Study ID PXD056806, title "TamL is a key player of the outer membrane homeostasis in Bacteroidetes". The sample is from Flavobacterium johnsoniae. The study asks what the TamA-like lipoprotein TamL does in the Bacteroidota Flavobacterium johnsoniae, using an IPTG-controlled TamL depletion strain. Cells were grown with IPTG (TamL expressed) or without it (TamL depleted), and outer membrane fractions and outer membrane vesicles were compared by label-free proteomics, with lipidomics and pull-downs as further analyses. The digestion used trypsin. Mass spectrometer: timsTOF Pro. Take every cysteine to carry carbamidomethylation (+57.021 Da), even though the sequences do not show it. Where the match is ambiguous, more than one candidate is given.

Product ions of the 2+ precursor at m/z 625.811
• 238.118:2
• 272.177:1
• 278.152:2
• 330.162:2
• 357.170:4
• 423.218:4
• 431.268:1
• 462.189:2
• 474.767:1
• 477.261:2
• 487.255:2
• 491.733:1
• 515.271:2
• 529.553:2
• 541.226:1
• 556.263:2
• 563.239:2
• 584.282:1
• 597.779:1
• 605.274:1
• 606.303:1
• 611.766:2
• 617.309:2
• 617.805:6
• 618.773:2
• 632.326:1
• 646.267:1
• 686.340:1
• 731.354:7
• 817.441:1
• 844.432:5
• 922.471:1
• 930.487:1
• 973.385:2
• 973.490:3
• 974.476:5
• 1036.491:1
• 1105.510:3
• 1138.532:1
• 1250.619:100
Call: RGDGPTFLEMK (high, 90%)
Modifications: none; Monoisotopic mass: 1249.6125 Da; Share of listed intensity explained: 69%; Backbone bonds with an ion: 5 of 10; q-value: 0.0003; Source protein: Pyruvate dehydrogenase E1 component subunit alpha (pdhA, A0A1M5GET3); Protein positions: 228-238; Precursor neutral mass: 1249.607 Da
Fragment assignments:
278.152 → y2
357.170 → b7-H2O++
584.282 → b6
617.309 → p-NH3++
731.354 → b7
844.432 → b8
922.471 → y8
973.490 → b9
1250.619 → p